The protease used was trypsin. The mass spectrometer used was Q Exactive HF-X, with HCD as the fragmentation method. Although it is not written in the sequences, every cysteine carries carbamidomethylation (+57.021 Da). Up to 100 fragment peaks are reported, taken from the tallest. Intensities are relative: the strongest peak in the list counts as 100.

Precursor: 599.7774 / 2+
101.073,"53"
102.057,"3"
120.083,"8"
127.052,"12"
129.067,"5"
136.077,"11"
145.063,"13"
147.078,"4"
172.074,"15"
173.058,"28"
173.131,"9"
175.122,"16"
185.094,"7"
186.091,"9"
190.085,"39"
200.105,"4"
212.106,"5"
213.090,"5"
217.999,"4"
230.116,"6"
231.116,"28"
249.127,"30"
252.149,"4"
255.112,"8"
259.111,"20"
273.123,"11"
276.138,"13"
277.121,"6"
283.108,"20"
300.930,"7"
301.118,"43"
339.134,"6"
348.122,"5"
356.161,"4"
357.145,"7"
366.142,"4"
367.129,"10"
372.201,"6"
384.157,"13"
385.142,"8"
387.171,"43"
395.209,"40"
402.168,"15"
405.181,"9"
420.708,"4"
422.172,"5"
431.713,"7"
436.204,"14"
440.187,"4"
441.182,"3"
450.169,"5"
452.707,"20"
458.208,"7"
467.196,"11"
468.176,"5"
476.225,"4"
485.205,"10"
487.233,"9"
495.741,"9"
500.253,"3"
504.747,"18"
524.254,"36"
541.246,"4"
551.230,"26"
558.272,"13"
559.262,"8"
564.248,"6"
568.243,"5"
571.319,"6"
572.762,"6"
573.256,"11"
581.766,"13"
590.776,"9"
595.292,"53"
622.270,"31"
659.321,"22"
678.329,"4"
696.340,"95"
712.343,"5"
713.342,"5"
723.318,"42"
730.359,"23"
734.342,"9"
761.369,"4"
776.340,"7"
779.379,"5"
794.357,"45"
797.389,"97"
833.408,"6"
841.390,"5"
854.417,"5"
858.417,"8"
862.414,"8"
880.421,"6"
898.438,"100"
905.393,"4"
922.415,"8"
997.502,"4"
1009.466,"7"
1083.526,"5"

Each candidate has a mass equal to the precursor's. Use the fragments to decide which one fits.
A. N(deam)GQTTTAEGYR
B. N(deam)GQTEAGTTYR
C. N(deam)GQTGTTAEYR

Option A, N(deam)GQTTTAEGYR. Tally of matched b and y ions: 11 for A, 7 for B and 7 for C.

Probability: 0.99
Annotation: {"y1+ +R": 175.122, "y3+ +GY": 395.209, "y4+ +E": 524.254, "y5+ +A": 595.292, "y6+ +T": 696.340, "y7+ +T": 797.389, "y8+ +T": 898.438, "y10+ +GQ": 1083.526, "b2+ +N(deam)G": 173.058, "b3+ +Q": 301.118, "b4+ +T": 402.168, "y6-H2O+": 678.329, "y7-H2O+": 779.379, "y8-H2O+": 880.421, "y9-NH3+": 1009.466, "y9-H2O++": 504.747, "b3-H2O+": 283.108, "b4-H2O+": 384.157, "b4-NH3+": 385.142, "b5-H2O+": 485.205, "a2+": 145.063, "a3+": 273.123, "prec-H2O++": 590.776, "internal GQ": 186.091, "internal QT-H2O": 212.106, "internal QT": 230.116, "imm. Q": 101.073, "imm. E": 102.057, "imm. Y": 136.077}